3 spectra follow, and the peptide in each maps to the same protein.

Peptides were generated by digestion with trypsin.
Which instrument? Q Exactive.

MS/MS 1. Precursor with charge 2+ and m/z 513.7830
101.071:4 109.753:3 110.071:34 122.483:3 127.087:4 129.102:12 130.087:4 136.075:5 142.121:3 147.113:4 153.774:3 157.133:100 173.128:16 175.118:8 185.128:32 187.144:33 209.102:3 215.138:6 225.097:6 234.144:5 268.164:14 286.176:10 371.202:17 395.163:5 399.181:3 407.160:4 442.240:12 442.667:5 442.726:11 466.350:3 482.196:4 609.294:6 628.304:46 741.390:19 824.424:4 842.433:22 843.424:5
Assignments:
| m/z | ion |
|---|---|
| 147.113 | y1 |
| 234.144 | y2 |
| 371.202 | y3 |
| 442.240 | y4 |
| 628.304 | y6 |
| 741.390 | y7 |
| 842.433 | y8 |
| 185.128 | b2 |
| 286.176 | b3 |
| 129.102 | y1-18 |
| 130.087 | y1-17 |
| 824.424 | y8-18 |
| 268.164 | b3-18 |
| 157.133 | a2 |
| 187.144 | IT-28 internal |
| 209.102 | AH internal |
| 215.138 | IT internal |
| 225.097 | HS internal |
| 395.163 | GEAH internal |
| 110.071 | imm. H |
First choice: AITLGEAHSK (99%)

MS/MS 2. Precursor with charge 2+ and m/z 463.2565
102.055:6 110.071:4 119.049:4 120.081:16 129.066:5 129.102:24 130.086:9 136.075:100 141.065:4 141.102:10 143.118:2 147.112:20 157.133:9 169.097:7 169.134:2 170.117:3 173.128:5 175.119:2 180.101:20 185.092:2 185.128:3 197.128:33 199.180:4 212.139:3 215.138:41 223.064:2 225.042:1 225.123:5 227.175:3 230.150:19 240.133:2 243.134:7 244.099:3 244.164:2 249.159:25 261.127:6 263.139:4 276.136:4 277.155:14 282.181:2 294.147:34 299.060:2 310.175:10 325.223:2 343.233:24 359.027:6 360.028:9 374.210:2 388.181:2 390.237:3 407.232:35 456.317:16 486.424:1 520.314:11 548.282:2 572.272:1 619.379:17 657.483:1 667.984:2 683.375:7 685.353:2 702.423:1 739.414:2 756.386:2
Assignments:
| m/z | ion |
|---|---|
| 147.112 | y1 |
| 294.147 | y2 |
| 407.232 | y3 |
| 520.314 | y4 |
| 683.375 | y5 |
| 243.134 | b2 |
| 129.102 | y1-18 |
| 130.086 | y1-17 |
| 230.150 | y2-64 |
| 276.136 | y2-18 |
| 343.233 | y3-64 |
| 456.317 | y4-64 |
| 619.379 | y5-64 |
| 225.123 | b2-18 |
| 102.055 | a1 |
| 215.138 | a2 |
| 199.180 | IL-28 internal |
| 227.175 | IL internal |
| 249.159 | LY-28 internal |
| 261.127 | LM(+15.99) internal |
| 277.155 | LY internal |
| 374.210 | ILM(+15.99) internal |
| 390.237 | LYI internal |
| 136.075 | imm. Y |
First choice: ELYILM(+15.99)K (99%)
Probable second peptide in the scan: APAIFDYK (2+, m/z 462.74): b2 169.097, b3 240.133, y2 310.175, y4 572.272, y5 685.353, y6 756.386

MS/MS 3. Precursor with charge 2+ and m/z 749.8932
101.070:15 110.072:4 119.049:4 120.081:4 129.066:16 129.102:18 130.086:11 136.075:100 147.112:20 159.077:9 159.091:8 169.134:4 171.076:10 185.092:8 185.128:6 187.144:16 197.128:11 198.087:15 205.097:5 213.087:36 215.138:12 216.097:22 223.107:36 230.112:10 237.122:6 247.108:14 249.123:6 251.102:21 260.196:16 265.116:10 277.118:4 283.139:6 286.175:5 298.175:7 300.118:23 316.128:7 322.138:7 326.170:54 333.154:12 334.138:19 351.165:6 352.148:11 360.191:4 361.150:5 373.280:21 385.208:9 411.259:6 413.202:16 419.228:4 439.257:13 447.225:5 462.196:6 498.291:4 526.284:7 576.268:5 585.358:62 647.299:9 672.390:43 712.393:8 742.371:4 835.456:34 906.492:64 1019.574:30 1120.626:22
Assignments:
| m/z | ion |
|---|---|
| 147.112 | y1 |
| 260.196 | y2 |
| 373.280 | y3 |
| 585.358 | y5 |
| 672.390 | y6 |
| 835.456 | y7 |
| 906.492 | y8 |
| 1019.574 | y9 |
| 1120.626 | y10 |
| 129.066 | b2 |
| 216.097 | b3 |
| 129.102 | y1-18 |
| 130.086 | y1-17 |
| 198.087 | b3-18 |
| 361.150 | b4-18 |
| 462.196 | b5-18 |
| 101.070 | a2 |
| 159.077 | AS internal |
| 185.092 | SP internal |
| 185.128 | LA internal |
| 187.144 | TL-28 internal |
| 197.128 | TL-18 internal |
| 213.087 | PD internal |
| 215.138 | TL internal |
| 223.107 | SY-28 internal |
| 237.122 | YT-28 internal |
| 247.108 | YT-18 internal |
| 251.102 | SY internal |
| 265.116 | YT internal |
| 286.175 | TLA internal |
| 300.118 | SPD internal |
| 322.138 | ASY internal |
| 326.170 | PDL internal |
| 334.138 | SYT-18 internal |
| 352.148 | SYT internal |
| 413.202 | SPDL internal |
| 439.257 | PDLL internal |
| 136.075 | imm. Y |
First choice: GASYTLAYSPDLLK (99%)

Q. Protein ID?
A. DUF5940 domain-containing protein (HMPREF9195_01244, A0AA87TGM3, Treponema medium).

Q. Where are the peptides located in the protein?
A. GASYTLAYSPDLLK (8-21), ELYILMK (99-105), AITLGEAHSK (137-146).

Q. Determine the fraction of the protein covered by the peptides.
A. The protein has 516 residues and they cover 31 of them (6%).